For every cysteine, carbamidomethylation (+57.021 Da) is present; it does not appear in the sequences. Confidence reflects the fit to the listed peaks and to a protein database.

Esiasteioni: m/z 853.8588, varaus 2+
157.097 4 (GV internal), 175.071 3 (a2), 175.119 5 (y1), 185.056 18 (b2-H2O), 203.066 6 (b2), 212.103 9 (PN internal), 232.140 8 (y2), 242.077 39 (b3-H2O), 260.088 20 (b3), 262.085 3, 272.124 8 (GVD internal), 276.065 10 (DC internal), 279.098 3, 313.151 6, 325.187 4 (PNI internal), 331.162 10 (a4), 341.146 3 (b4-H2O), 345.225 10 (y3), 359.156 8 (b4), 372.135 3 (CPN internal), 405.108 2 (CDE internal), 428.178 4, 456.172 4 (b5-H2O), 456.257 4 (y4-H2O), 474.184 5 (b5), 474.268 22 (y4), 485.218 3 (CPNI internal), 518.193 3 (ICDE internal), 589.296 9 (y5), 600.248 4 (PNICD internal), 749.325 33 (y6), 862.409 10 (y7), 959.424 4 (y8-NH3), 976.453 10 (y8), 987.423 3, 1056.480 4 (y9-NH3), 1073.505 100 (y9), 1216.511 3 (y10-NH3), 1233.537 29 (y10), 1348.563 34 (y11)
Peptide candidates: {"DSGVDCPNICDELGR": "99%"}
Modified residues: only the fixed ones
Elemental formula: C66H107N21O28S2
Calculated mass: 1705.7036 Da
Cleavages seen: 13 of 14
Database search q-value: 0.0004
Protein match: Glucosidase 2 subunit beta (CELE_ZK1307.8, G5EC87)
Neutral mass: 1705.703 Da
Residues the ladder does not order: D1-S2

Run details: The sample under study is from Caenorhabditis elegans. Conditions of this sample: strain: syp-4::ha(ie29); gfp::cosa-1(meIs8); genotype: HA-tagged SYP-4, GFP-tagged COSA-1; material: meiotic nuclei from germline; time: young adult (48 hours after L1); medium: peptone-enriched nematode growth medium with E. coli OP50; treatment: bait: anti-HA antibody (SYP-4::HA); extract: anti-HA immunoprecipitation, in-gel digestion. Proteins were proteolysed with chymotrypsin.